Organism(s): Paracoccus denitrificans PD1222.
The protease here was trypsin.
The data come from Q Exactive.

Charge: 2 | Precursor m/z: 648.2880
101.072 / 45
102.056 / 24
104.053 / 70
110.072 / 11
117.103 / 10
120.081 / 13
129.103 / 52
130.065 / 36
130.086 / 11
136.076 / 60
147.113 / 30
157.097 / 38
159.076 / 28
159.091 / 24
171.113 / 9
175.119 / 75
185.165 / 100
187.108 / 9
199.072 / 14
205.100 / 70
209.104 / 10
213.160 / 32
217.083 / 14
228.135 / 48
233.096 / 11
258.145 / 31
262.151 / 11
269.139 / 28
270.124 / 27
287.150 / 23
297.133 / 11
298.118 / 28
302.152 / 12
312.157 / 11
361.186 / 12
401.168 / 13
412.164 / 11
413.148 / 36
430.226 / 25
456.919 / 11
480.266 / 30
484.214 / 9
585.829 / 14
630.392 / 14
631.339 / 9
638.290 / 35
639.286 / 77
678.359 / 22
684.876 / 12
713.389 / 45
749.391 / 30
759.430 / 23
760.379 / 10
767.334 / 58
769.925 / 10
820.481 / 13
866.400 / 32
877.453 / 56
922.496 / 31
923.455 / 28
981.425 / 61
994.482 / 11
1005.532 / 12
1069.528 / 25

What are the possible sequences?
QWDVENYGER
Probability correct: 0.99

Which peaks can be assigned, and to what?
a(1): 101.072
E immonium: 102.056
Y immonium: 136.076
W immonium: 159.091
y(1): 175.119
a(2): 287.150
b(2)-H2O: 297.133
b(2)-NH3: 298.118
y(3): 361.186
b(3)-H2O: 412.164
b(3)-NH3: 413.148
y(5): 638.290
precursor-H2O++: 639.286
y(6): 767.334
y(7): 866.400
y(8): 981.425

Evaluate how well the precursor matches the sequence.
+2.8 ppm, based on a calculated m/z of 648.2862.

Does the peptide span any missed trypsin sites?
There are none.

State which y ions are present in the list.
y1, y3, y5, y6, y7 and y8.